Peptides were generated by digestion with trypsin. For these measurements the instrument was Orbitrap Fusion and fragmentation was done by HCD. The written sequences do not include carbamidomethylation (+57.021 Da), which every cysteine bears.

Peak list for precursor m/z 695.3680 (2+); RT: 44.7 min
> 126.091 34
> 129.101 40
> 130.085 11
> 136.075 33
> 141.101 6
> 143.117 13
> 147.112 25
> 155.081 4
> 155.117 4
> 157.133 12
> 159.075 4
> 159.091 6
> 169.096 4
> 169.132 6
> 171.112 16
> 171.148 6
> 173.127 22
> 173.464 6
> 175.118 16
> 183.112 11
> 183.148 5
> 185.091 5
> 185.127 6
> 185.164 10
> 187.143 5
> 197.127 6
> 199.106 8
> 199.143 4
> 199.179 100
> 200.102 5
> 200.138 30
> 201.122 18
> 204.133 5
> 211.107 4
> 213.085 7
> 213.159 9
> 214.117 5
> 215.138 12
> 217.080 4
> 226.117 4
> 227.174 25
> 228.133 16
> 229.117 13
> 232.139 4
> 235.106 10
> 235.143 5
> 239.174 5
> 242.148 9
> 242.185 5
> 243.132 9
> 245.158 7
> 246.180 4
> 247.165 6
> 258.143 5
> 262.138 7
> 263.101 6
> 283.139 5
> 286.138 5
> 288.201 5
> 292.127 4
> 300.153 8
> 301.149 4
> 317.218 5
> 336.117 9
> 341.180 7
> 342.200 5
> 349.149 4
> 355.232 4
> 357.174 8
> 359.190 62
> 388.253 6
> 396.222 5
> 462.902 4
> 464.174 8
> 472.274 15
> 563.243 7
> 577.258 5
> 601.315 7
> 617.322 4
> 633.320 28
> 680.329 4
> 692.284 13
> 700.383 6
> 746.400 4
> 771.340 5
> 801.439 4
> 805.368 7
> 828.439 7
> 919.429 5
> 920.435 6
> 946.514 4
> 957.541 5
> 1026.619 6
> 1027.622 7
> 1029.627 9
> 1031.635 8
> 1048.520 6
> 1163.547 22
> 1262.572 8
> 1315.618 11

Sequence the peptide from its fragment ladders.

The precursor at m/z 695.3680 with charge 2+ has a neutral mass of 1388.721 Da.

Take water plus a proton (19.018) as the start and read the y series from the C-terminus:
y1 147.112: +128.094 = K
y2 262.138: +115.026 = D
y3 359.190: +97.052 = P
y4 472.274: +113.084 = L/I
y5 601.315: +129.041 = E
y6 700.383: +99.068 = V
y7 828.439: +128.056 = Q
y9 1048.520: +220.081 = possibly G + Y (order not shown)
y10 1163.547: +115.027 = D
Beyond the last y ion, up to the whole peptide (MH+): 226.18 = possibly L/I + L/I

b ions in order from the N-terminus, measured from a proton (1.007):
b2 227.174: +226.167 = possibly L/I + L/I
b3 342.200: +115.026 = D

Partial sequence: <gap 226.167>D<gap 220.081>QVELPDK. L = Leu or Ile.

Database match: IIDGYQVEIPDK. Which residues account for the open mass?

The gap of 226.167 is II, calculated 226.168.
The gap of 220.081 is GY, calculated 220.085.
Its calculated mass is 1388.719 Da, and the precursor gives 1388.721.

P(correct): 0.99
Marked peaks:
  129.101 y1-H2O
  130.085 y1-NH3
  136.075 immonium Y
  147.112 y1
  199.179 a2
  227.174 b2
  262.138 y2
  286.138 int IDG
  336.117 int DGY
  341.180 y3-H2O
  342.200 b3
  349.149 int GYQ
  357.174 int QVE
  359.190 y3
  464.174 int DGYQ
  472.274 y4
  601.315 y5
  700.383 y6
  828.439 y7
  1048.520 y9
  1163.547 y10